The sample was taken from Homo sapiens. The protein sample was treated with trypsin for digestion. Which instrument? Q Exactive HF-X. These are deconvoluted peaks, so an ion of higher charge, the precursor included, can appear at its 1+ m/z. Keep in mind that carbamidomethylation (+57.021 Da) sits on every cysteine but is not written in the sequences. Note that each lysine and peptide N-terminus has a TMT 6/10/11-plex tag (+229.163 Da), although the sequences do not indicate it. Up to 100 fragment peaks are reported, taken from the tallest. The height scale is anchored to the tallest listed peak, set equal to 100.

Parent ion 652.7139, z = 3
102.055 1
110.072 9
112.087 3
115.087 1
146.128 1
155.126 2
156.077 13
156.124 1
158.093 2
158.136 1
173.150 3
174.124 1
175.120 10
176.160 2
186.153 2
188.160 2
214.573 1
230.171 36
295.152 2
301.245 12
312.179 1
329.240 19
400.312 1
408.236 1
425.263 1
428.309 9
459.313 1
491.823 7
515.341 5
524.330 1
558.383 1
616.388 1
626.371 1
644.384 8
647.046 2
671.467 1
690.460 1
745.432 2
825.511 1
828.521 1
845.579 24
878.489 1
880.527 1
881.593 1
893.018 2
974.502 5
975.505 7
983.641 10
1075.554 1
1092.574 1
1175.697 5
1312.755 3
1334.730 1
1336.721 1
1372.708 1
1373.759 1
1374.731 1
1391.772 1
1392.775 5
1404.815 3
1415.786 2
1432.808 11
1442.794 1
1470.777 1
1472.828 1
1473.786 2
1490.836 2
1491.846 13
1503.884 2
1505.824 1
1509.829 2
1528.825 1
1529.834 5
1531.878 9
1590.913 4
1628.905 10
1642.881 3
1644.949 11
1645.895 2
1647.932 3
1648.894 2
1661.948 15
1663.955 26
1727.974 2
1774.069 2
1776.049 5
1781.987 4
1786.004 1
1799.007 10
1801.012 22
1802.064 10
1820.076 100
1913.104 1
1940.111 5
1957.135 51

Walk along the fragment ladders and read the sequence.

With m/z 652.7139 and charge 3+, the precursor has a neutral mass of 1955.120 Da.

Reading the y ions from the C-terminus, with water plus a proton (19.018) as the start:
y1 156.077: +137.059 = H
y2 312.179: +156.102 = R
y3 425.263: +113.084 = L/I
y4 524.330: +99.067 = V
y5 881.593: +357.263 = K(+229.16)
y ion 1312.755: +431.162 = a stretch that the mass alone does not identify
y ion 1528.825: +216.070 = a gap that may be D + T, or E + S (this step gives no order)
Delta (MH+ - last y): 427.30 = tentatively V + V, after taking off the terminal +229.16

b-ion ladder, read starting at the N-terminus, from a single proton (1.007):
b1 329.240: +328.233 = V with the terminal +229.16
b2 428.309: +99.069 = V
b3 515.341: +87.032 = S
b4 644.384: +129.043 = E
b5 745.432: +101.048 = T
b7 974.502: +229.070 = a gap that may be D + N (this step gives no order)
b8 1075.554: +101.052 = T
b9 1432.808: +357.254 = K(+229.16)
b10 1531.878: +99.070 = V
b11 1644.949: +113.071 = L/I
Step from the final b ion to the whole peptide (MH+ - H2O): 293.17 = a gap that may be H + R (this step gives no order)

Reading, N- to C-terminus: VVSET[229.070]TKVLRH (unresolved stretches are given as masses). Read L as L or I.

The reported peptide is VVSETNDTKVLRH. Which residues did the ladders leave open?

229.070: ND, 229.070 by calculation
The whole peptide comes to 1955.121 Da, against 1955.120 measured.

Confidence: almost certain
Fragment assignments: 156.08 is y1, 312.18 is y2, 425.26 is y3, 524.33 is y4, 881.59 is y5, 491.82 is y6^2, 1312.76 is y9, 1528.83 is y11, 329.24 is b1, 428.31 is b2, 515.34 is b3, 644.38 is b4, 745.43 is b5, 974.50 is b7, 1075.55 is b8, 1432.81 is b9, 1531.88 is b10, 1644.95 is b11, 295.15 is y2-17, 408.24 is y3-17, 626.37 is b4-18, 1415.79 is b9-17, 301.25 is a1, 400.31 is a2, 616.39 is a4, 1404.82 is a9, 1503.88 is a10, 647.05 is prec-17^3, 558.38 is internal-TKV, 671.47 is internal-TKVL, 102.06 is immonium E, 110.07 is immonium H, 112.09 is immonium R-17, 230.17 is intact tag